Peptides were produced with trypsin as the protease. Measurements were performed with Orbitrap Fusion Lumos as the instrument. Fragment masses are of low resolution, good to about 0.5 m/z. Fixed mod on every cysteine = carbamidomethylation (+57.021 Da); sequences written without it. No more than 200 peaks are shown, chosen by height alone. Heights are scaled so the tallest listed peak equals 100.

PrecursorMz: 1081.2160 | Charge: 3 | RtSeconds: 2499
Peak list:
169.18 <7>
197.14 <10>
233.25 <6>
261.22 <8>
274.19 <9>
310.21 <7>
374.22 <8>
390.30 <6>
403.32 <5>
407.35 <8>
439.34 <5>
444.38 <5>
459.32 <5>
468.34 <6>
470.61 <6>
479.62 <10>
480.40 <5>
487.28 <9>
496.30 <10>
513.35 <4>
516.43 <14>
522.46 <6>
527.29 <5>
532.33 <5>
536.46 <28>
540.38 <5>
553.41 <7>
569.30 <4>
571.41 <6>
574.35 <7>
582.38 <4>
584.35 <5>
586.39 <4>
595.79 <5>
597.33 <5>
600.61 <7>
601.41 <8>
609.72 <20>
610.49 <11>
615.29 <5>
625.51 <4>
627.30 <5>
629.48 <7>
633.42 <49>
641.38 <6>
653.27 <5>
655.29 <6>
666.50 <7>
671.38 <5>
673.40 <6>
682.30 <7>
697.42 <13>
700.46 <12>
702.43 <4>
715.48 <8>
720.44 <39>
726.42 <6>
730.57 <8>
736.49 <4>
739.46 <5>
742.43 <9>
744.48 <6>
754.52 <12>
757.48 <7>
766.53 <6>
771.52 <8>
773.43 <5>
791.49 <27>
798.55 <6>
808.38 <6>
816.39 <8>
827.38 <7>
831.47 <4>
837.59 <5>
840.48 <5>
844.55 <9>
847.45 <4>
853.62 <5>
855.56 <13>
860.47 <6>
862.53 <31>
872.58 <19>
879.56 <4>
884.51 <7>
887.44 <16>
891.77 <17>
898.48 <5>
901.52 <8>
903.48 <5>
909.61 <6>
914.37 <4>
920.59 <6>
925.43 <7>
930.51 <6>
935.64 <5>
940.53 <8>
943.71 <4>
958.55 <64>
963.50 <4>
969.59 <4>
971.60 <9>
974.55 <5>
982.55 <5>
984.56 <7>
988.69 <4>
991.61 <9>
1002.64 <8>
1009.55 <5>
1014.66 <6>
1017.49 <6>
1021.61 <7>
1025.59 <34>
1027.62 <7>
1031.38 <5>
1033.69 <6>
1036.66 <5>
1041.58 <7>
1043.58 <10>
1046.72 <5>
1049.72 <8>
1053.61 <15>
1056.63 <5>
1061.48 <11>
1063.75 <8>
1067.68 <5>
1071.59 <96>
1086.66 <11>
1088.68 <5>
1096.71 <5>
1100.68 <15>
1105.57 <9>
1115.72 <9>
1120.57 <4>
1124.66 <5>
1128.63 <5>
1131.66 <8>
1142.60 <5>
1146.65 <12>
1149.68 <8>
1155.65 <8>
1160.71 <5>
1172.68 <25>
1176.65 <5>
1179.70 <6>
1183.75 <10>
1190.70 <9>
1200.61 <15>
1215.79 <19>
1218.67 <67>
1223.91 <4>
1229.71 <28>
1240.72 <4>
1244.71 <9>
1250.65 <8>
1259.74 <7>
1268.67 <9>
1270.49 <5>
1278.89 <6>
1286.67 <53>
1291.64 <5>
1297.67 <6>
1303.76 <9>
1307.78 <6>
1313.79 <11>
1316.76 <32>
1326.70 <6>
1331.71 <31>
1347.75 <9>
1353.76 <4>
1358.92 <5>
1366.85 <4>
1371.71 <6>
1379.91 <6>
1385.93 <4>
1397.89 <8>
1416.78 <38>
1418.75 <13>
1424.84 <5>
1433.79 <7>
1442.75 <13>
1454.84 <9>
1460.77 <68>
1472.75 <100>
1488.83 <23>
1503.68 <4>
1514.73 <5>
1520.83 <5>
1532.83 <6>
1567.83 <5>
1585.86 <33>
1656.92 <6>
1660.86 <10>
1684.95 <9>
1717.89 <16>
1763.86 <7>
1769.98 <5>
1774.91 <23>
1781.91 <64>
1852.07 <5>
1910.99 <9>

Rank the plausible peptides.
TDTGPKDTAAIFIEPVLGEGGFYAASPEFLK - 0.99

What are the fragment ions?
390.30 is y3-NH3; 407.35 is y3; 536.46 is y4 or b11²⁺; 582.38 is b6-H2O; 633.42 is y5; 697.42 is b7-H2O; 702.43 is y6-H2O; 715.48 is b7; 720.44 is y6; 773.43 is y7-H2O; 791.49 is y7; 816.39 is b8; 844.55 is y8-H2O; 862.53 is y8; 887.44 is b9; 891.77 is y17²⁺; 940.53 is b10-H2O; 958.55 is b10; 1025.59 is y9; 1043.58 is a11; 1053.61 is b11-H2O; 1071.59 is b11; 1155.65 is y10-NH3; 1172.68 is y10; 1190.70 is b23²⁺ or a12; 1200.61 is b12-H2O; 1218.67 is b12; 1229.71 is y11; 1268.67 is y12-H2O; 1286.67 is y12; 1303.76 is a13; 1331.71 is b13; 1353.76 is b27²⁺; 1442.75 is b14-H2O; 1460.77 is b14; 1472.75 is y14; 1585.86 is y15; 1656.92 is b16; 1684.95 is y16; 1769.98 is b17; 1781.91 is y17; 1910.99 is y18